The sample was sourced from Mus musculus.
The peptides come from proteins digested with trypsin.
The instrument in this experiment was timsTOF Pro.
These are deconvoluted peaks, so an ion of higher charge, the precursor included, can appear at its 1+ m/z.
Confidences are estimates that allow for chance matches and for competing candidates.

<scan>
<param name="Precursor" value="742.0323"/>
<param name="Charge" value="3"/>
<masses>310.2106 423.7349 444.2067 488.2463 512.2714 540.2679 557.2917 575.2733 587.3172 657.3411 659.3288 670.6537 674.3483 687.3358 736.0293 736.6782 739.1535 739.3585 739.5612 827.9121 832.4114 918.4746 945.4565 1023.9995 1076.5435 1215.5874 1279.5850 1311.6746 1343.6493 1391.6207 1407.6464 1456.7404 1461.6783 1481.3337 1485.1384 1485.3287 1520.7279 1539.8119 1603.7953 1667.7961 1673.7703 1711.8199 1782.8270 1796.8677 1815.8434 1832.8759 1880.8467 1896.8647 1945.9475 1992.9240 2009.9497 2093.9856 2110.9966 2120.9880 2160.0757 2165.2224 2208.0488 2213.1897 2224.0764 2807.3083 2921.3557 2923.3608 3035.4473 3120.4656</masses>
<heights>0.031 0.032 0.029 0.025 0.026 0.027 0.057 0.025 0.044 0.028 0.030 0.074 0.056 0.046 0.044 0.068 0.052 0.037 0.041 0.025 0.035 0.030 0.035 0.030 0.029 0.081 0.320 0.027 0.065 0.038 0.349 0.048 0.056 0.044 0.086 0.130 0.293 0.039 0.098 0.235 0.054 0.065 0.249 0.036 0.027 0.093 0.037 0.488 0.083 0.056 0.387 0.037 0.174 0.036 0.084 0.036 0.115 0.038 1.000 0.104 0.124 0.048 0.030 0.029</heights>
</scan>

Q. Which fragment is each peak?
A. {"2224.0764": "parent", "1896.8647": "y16", "2009.9497": "y17", "1407.6464": "y12", "1279.5850": "y11", "1520.7279": "y13", "1782.8270": "y15", "1667.7961": "y14", "2110.9966": "y18", "1603.7953": "y14-CH4SO", "1832.8759": "y16-CH4SO", "1945.9475": "y17-CH4SO", "1215.5874": "y11-CH4SO", "670.6537": "y17^3", "1343.6493": "y12-CH4SO", "557.2917": "b5", "1992.9240": "y17-NH3", "687.3358": "b6-NH3", "736.0293": "parent-H2O^3", "2093.9856": "y18-NH3", "423.7349": "y7^2", "310.2106": "b3-H2O", "444.2067": "int(TLND)", "540.2679": "b5-NH3"}

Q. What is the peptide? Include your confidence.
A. ITLNDFLQGM[Oxidation]NDIRPSAM[Oxidation]R
Confidence in the match: 99%
Close rivals: none close